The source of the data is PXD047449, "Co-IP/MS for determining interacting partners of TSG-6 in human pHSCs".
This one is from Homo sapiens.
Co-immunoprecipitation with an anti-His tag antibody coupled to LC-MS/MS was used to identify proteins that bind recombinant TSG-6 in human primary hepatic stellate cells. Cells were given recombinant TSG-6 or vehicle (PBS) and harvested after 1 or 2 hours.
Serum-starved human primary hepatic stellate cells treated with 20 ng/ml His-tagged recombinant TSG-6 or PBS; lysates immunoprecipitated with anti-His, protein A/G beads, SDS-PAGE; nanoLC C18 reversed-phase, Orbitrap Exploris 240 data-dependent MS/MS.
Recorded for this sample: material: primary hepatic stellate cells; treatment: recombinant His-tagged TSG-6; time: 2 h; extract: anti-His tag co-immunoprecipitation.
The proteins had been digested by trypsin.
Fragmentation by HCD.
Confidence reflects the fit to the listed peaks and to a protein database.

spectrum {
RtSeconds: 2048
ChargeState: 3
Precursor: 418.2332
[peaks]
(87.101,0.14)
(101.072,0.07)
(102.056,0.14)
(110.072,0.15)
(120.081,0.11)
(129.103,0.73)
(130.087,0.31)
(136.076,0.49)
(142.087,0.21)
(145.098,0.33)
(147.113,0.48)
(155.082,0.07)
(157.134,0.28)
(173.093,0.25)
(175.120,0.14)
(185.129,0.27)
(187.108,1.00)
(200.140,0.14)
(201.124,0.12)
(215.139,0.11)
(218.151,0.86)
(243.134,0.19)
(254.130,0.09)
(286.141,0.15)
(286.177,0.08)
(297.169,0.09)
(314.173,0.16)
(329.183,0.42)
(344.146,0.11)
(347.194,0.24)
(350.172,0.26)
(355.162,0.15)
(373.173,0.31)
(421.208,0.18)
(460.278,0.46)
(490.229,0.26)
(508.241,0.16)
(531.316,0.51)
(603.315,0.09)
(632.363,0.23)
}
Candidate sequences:
* YK(cm)ASITALEAK | 70%
Fragment ions: 218.15 = y2; 129.10 = y1-H2O; 531.32 = y5; 136.08 = immonium Y; 147.11 = y1; 460.28 = y4; 329.18 = y3-H2O; 145.10 = TA-CO internal; 130.09 = y1-NH3; 157.13 = AL-CO internal; 185.13 = AL internal; 490.23 = b4-H2O; 350.17 = b2; 173.09 = TA internal; 347.19 = y3; 632.36 = y6; 243.13 = LE internal; 421.21 = b3; 508.24 = b4; 314.17 = ALE internal; 102.06 = immonium E; 200.14 = y2-H2O; 201.12 = y2-NH3; 215.14 = IT internal; 603.32 = b5-H2O; 286.18 = ITA internal; 155.08 = TA-H2O internal